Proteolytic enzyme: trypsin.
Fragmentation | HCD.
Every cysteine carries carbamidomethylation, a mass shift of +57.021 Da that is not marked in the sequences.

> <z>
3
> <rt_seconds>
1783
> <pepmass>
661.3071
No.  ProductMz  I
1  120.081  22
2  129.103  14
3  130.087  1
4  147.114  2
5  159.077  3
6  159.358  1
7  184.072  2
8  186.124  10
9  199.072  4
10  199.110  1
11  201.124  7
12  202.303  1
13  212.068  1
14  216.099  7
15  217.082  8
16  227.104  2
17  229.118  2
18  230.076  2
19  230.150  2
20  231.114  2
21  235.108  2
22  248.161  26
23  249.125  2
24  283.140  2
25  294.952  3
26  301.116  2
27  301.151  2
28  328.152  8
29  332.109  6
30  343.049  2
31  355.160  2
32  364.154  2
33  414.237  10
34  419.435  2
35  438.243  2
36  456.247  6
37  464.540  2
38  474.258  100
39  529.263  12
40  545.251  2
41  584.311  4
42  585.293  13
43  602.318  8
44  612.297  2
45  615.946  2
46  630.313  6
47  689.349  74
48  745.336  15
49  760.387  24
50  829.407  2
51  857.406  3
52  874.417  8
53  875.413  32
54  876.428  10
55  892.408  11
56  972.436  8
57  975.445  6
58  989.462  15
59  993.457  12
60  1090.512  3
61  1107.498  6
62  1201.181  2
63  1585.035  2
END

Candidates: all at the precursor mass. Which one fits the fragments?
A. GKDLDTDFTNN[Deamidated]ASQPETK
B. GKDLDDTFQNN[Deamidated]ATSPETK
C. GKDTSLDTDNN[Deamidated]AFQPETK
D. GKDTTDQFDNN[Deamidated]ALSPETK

Candidate A.

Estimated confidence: fairly high, 90%
Alternative assignments: GKDLDTDFTN[Deamidated]NASQPETK (very low, 5%)
Explained peaks for the first candidate:
474.258  y4
689.349  y6
875.413  y8
248.161  y2
760.387  y7
120.081  imm(F)
745.336  b7
989.462  y9
129.103  y1-H2O
585.293  y5-NH3
529.263  b5
993.457  b9
892.408  b8
414.237  b4
186.124  b2
217.082  internal-DT
972.436  y9-NH3
602.318  y5
328.152  internal-PET
216.099  internal-TN
1107.498  b10
630.313  b6
332.109  internal-DTD
975.445  b9-H2O
456.247  y4-H2O
584.311  y5-H2O
199.072  internal-DT-H2O
159.077  internal-AS
1090.512  y10
857.406  y8-H2O
147.114  y1
227.104  internal-PE
301.151  b3
230.150  y2-H2O
612.297  b6-H2O
249.125  internal-FT
283.140  b3-H2O
229.118  y4-NH3^2
301.116  internal-NN[Deamidated]A
545.251  b10-H2O^2
231.114  internal-FT-H2O
230.076  internal-NN[Deamidated]
355.160  internal-QPE
364.154  internal-TDF
130.087  y1-NH3
199.110  b4-NH3^2